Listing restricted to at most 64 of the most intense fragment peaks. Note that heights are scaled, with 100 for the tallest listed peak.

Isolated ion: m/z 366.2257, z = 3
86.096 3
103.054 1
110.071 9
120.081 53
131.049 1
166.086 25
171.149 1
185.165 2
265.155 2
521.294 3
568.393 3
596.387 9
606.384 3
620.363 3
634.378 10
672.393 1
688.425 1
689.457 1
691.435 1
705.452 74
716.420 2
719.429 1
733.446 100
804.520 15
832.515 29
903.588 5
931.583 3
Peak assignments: 166.09 (y1 +F), 265.16 (y2 +V), 596.39 (b5), 733.45 (b6 +H), 832.52 (b7 +V), 931.58 (b8 +V), 716.42 (b6-NH3), 185.17 (a2), 568.39 (a5), 705.45 (a6), 804.52 (a7), 903.59 (a8), 521.29 (int. RNLH), 86.10 (imm(L/I)), 110.07 (imm(H)), 120.08 (imm(F))
Best hit: VIRNLHVVF, near certain
Calculated mass: 1095.6553 Da
Error: -0.0 ppm
Bond coverage: 4 of 8
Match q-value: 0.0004
Source protein: Cytoplasmic dynein 1 heavy chain 1 (DYNC1H1, Q14204)
Location: 3058-3066
Order not shown by the fragments: V1-L5

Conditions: The study's record names Homo sapiens and Human immunodeficiency virus 1. The sample: strain: CD4.221-C*12:02; material: B lymphoblastoid cells; treatment: HIV-1 NL4-3 PolV472A infection; genotype: virus Pol V472A mutant; time: 3 days post infection; extract: HLA class I peptides (W6/32 immunoprecipitation); fraction: even fraction pool. Sample preparation did not include digestion with a protease. Instrument of acquisition: Q Exactive HF.